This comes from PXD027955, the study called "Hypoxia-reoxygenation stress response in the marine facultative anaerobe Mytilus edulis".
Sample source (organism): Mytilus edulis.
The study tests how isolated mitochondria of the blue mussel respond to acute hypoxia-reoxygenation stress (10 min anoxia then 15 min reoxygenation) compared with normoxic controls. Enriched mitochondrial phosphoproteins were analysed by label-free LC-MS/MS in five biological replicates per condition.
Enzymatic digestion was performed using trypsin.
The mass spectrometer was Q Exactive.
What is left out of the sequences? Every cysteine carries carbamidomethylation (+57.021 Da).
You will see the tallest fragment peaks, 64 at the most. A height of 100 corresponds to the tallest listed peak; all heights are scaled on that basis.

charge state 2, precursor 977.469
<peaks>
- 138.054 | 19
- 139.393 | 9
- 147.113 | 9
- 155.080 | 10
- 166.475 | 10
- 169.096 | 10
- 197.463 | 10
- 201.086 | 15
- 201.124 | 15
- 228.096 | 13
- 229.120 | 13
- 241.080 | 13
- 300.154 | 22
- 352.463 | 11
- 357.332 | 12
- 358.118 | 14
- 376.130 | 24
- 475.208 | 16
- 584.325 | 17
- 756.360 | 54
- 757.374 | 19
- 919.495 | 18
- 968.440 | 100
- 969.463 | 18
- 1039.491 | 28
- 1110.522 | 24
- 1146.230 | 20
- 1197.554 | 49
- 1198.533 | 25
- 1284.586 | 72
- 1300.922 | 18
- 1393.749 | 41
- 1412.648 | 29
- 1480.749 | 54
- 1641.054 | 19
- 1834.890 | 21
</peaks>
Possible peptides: no reliable match
Measured neutral mass: 1952.923 Da